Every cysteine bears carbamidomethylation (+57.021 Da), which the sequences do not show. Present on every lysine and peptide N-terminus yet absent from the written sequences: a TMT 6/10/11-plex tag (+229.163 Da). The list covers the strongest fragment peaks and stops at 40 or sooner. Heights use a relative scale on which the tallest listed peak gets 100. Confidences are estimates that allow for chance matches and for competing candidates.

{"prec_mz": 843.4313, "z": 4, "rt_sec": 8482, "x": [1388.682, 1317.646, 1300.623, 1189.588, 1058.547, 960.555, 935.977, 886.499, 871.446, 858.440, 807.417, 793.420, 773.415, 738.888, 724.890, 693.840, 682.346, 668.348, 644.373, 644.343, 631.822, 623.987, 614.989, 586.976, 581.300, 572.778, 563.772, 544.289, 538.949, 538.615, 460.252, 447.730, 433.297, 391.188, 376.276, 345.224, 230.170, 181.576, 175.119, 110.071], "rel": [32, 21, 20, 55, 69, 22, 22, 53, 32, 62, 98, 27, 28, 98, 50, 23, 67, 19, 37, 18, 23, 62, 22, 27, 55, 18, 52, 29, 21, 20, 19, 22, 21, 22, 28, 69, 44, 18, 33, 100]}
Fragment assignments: y1 (175.12), y3 (345.22), y4 (460.25), y6 (644.37), y7 (773.42), y8 (886.50), y10 (1058.55), y11 (1189.59), y12 (1317.65), y13 (1388.68), b8++ (631.82), b9++ (682.35), b10++ (738.89), b11++ (807.42), b11+++ (538.62), b12++ (871.45), b12+++ (581.30), b13+++ (623.99), y12-NH3 (1300.62), Imm-H (110.07), intact tag (230.17), b11+++ isotope (538.95)
Peptide call: WEFIRDGETIHQQLAQMGDLEAIDVAR
Match probability: 99%
Mods: only the fixed ones; Molecular formula: C145[13C]4H233N40[15N]O46S; Calculated monoisotopic mass: 3369.6979 Da; Cleavages seen: 16 of 26; Species: Mus musculus; Observed mass: 3369.696 Da; Stretches of unproven order: W1-E8, G18-D19, A22-I23, V25-A26

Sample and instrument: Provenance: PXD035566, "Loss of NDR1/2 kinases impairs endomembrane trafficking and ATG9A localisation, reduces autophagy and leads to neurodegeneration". Sample: Mus musculus. Sample conditions: strain: C57BL/6J background; material: hippocampus; time: postnatal day 20; extract: total proteome (phospho-enrichment flow-through), high-pH reversed-phase fraction; tmt mix: 5 control and 5 Ndr1/2 double knockout hippocampi; fraction: high-pH fraction 4. Cleaved with trypsin. Fragmentation was carried out by HCD, with Orbitrap Eclipse as the instrument.